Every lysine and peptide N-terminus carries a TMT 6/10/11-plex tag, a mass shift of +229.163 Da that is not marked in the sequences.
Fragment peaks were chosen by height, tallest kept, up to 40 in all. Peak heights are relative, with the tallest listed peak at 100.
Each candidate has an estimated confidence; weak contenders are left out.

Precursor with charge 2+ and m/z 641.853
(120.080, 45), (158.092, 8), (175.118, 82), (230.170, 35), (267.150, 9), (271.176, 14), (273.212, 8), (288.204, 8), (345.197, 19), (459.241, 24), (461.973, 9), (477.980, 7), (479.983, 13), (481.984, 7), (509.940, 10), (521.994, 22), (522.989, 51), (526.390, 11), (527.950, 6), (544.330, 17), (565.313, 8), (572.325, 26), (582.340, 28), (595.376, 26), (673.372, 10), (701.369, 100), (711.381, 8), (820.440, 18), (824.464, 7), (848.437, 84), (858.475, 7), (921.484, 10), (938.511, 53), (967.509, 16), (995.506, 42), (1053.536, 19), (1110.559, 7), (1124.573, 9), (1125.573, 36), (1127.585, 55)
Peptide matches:
1. DNLEFFLR (0.99)
Modified residues: only the fixed ones | Formula: C57[13C]4H92N13[15N]O16 | Bonds covered: 7 of 7 | Observed mass: 1281.691 Da | Order not shown by the fragments: none
Assigned peaks:
120.080 → immonium F
158.092 → y(1)-NH3
175.118 → y(1)
230.170 → tag ion
271.176 → y(2)-NH3
288.204 → y(2)
345.197 → b(1)
459.241 → b(2)
544.330 → a(3)
565.313 → y(4)-NH3
572.325 → b(3)
582.340 → y(4)
673.372 → a(4)
701.369 → b(4)
711.381 → y(5)
820.440 → a(5)
824.464 → y(6)
848.437 → b(5)
921.484 → y(7)-NH3
938.511 → y(7)
967.509 → a(6)
995.506 → b(6)

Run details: The sample under study is from Canis lupus familiaris. The sample: strain: MDCK-II. The protease here was trypsin. Acquisition instrument: Orbitrap Fusion Lumos.